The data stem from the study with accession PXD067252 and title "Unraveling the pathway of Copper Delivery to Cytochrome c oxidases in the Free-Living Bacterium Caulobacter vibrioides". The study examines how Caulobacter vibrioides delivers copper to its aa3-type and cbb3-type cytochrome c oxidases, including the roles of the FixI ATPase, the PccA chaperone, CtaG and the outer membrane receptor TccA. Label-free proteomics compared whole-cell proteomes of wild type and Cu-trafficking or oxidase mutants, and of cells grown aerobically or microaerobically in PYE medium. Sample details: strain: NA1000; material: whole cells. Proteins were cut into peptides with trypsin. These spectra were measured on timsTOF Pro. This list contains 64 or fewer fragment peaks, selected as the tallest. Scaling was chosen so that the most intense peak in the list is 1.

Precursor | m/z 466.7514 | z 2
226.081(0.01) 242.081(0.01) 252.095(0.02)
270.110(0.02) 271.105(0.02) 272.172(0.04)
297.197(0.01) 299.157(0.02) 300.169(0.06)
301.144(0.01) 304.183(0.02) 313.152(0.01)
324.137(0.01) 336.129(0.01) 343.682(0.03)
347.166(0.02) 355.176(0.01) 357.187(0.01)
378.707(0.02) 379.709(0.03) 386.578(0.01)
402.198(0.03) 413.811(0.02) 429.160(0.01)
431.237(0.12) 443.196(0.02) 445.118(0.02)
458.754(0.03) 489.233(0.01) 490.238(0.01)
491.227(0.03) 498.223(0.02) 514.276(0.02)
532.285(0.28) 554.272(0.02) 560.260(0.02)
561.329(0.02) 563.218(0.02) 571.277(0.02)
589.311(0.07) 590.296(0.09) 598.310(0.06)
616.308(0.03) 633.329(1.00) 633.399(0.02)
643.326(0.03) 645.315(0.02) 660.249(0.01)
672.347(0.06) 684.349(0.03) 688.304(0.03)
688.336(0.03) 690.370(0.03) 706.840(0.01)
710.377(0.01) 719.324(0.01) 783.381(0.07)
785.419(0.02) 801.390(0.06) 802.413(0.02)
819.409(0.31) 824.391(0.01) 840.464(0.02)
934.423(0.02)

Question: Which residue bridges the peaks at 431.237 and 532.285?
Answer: Subtraction gives 101.048, which matches the residue mass of threonine (T) (101.048).

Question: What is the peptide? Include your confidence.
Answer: IWTTGAQR [0.99]

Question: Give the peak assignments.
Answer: a2 = 272.172, b2 = 300.169, y3-NH3 = 357.187, y4 = 431.237, y5-H2O = 514.276, y5 = 532.285, y6-NH3 = 616.308, y6 = 633.329, y7-H2O = 801.390, y7 = 819.409